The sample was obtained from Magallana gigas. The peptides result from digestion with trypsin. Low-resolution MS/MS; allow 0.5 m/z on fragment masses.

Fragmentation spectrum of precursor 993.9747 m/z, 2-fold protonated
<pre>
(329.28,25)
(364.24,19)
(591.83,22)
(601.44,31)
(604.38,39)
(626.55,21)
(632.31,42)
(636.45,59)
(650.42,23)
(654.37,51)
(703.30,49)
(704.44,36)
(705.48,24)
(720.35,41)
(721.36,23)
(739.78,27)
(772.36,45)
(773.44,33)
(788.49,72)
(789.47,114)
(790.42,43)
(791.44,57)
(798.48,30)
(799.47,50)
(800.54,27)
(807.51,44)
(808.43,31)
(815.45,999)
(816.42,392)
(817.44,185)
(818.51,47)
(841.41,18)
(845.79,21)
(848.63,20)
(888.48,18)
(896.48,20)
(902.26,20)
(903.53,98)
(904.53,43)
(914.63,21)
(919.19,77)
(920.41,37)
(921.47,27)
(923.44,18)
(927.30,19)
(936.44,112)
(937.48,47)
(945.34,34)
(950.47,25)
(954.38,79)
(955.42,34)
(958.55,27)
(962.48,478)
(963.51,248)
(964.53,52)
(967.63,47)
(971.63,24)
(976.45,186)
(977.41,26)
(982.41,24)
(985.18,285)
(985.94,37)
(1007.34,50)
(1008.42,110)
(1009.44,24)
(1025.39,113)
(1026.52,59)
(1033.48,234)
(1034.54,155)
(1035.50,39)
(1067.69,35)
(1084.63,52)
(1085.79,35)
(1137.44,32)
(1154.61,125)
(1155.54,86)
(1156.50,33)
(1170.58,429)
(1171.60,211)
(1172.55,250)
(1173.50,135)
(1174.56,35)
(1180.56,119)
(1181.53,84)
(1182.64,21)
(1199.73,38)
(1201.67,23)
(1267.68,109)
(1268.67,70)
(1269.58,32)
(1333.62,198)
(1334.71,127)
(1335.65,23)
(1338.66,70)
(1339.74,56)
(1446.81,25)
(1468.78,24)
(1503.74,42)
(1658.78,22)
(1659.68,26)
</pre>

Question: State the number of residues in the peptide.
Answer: Number of residues: 17.

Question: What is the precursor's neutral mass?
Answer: With 1.00728 as the proton mass, (m/z − 1.00728) × 2 = 1985.935 Da.

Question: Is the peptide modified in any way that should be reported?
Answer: Negative.

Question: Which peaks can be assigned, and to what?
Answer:
604.38  y5
815.45  y7 +PN
962.48  y8 +F
1033.48  y9 +A
1180.56  y10 +F
1267.68  y11 +S
1338.66  y12 +A
720.35  b6
954.38  b8 +SF
1025.39  b9 +A
1172.55  b10 +F
1269.58  b11 +P
1658.78  b14 +NFQ
798.48  y7-17
632.31  b5-17
703.30  b6-17
789.47  b7-18
936.44  b8-18
1008.42  b9-17
1154.61  b10-18
985.18  precursor-18(2+)
721.36  b6 M+1
816.42  y7 M+1
955.42  b8 M+1
963.51  y8 M+1
1009.44  b9-17 M+1
1026.52  b9 M+1
1034.54  y9 M+1
1173.50  b10 M+1
1181.53  y10 M+1
1268.67  y11 M+1
1339.74  y12 M+1
1659.68  b14 M+1

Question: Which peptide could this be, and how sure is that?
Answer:
* QLDYEASFAFPNFQGPR (confident, 99%)

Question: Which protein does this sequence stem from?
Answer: RAP domain-containing protein (A0A8W8NFA8), residues 470 to 486 (other genes whose proteins hold it: 2).

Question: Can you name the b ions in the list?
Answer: b6, b8, b9, b10, b11 and b14.

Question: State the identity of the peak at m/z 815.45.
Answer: The peak at m/z 815.45 is y7: the last 7 residues (PNFQGPR), charge 1+.